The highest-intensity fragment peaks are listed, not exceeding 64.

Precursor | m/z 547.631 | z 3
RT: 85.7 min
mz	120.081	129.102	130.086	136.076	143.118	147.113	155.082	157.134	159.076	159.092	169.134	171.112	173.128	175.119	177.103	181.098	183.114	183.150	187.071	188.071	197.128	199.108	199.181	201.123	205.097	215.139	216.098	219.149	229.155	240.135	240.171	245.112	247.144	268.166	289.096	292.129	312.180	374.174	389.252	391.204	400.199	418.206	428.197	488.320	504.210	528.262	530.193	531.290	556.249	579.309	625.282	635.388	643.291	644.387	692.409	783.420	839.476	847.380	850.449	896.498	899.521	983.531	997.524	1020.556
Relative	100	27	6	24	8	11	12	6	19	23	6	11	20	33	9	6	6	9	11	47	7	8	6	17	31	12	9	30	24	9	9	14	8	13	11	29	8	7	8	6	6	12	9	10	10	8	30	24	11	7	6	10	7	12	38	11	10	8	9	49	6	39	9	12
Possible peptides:
* DALLAHGTAFLLQDR [very high, 99%]
Chemical formula: C73H117N21O22
Calculated mass: 1639.8682 Da
Backbone bonds with an ion: 8 of 14
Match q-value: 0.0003
Observed mass: 1639.871 Da
Fragment ions:
y1	175.119
y3	418.206
y4	531.290
y9	1020.556
y10^2	579.309
b2	187.071
b9	850.449
b10	997.524
y3-H2O	400.199
a2	159.076
F immonium	120.081

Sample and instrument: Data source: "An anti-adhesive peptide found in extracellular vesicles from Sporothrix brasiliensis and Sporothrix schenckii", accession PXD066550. The sample is from Sporothrix sp. Proteins were cut into peptides with trypsin. Spectra from Orbitrap Exploris 480, fragmentation method HCD.